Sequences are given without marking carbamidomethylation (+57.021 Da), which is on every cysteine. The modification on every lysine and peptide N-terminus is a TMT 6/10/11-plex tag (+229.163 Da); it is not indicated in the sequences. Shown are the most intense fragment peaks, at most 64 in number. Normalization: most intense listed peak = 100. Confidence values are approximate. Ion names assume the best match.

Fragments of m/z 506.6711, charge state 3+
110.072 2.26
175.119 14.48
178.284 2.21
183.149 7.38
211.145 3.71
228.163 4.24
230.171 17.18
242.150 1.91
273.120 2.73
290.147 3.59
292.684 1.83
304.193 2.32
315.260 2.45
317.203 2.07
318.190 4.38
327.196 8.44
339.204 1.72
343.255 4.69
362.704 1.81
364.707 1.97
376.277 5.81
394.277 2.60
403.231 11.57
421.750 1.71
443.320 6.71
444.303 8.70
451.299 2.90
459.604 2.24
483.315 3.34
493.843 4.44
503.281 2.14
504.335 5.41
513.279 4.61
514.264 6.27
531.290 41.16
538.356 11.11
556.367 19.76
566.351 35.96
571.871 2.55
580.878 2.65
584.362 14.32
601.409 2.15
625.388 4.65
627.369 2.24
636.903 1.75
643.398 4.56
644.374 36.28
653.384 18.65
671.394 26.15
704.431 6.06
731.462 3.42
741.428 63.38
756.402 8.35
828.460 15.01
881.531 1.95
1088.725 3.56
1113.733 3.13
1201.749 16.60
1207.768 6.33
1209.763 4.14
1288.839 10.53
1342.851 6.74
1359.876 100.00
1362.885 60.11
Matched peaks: y1 = 376.277 | y2 = 504.335 | y4 = 731.462 | y5 = 1088.725 | y6++ = 601.409 | b1 = 317.203 | b3++ = 394.277 | b4++ = 451.299 | b6++ = 571.871 | intact tag = 230.171
Call: SIKNIQK
Est. probability: 0.90
Monoisotopic mass: 1516.9909 Da | Matched intensity: 7% | Bonds covered: 6 of 6 | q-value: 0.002 | Observed mass: 1516.991 Da

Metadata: Source organism: Mus musculus. Liver lysed in SDS buffer with light IAA; reversible oxidations reduced with DTT and alkylated with heavy IAA; TCA precipitation, Lys-C/trypsin digestion, TMT labelling, high-pH reverse-phase fractionation, nano-LC-MS/MS on Orbitrap Fusion Lumos; MaxQuant. Proteolytic enzyme: trypsin. The experiment used Orbitrap Fusion Lumos as its mass spectrometer. Fragments with a clear isotope pattern were recalculated as singly charged ions.